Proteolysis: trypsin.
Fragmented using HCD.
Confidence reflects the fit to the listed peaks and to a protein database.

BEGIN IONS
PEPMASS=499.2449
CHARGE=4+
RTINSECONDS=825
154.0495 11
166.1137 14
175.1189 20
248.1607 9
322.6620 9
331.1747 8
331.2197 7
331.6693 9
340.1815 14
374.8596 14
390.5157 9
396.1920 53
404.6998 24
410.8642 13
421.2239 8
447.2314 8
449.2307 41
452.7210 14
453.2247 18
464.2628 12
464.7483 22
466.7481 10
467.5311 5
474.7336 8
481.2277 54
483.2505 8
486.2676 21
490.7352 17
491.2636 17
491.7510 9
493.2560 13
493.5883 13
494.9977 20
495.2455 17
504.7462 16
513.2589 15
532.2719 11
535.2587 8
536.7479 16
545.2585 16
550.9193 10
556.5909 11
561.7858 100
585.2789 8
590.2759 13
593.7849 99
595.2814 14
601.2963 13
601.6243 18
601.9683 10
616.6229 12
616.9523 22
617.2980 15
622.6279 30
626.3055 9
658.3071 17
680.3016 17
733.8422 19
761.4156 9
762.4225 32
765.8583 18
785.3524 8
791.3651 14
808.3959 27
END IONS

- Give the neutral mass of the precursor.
  In daltons, 1992.950, from (m/z − 1.00728) × 4.

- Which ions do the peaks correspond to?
  y1+ at 175.1189, y2+ at 331.2197, y2++ at 166.1137, y7++ at 452.7210, y8++ at 481.2277, y9++ at 545.2585, y10++ at 593.7849, y10+++ at 396.1920, y11++ at 658.3071, y13++ at 765.8583, y14+++ at 556.5909, y15+++ at 590.2759, y16+++ at 622.6279, b4+ at 464.2628, b6++ at 340.1815, b7+ at 808.3959, b7++ at 404.6998, b8++ at 453.2247, y8-CH4SO++ at 449.2307, y9-CH4SO++ at 513.2589, y9-NH3++ at 536.7479, y10-CH4SO++ at 561.7858, y11-CH4SO++ at 626.3055, b4-NH3+ at 447.2314, b6-H2O++ at 331.1747, b6-NH3++ at 331.6693, b7-NH3+ at 791.3651, int(PTHSQE) at 680.3016

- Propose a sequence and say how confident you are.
    KPTHSQEPQGPEAM(ox)ERR - 99%

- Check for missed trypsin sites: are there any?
  Yes, 1: after R16.

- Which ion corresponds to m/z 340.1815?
  Ion: b6++. m/z: 340.1815. Corresponds to the first 6 residues (KPTHSQ), charge 2+.

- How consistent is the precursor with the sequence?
  Theory gives m/z 499.2432; the error is then +3.5 ppm.

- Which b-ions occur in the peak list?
  b4, b6, b7 and b8.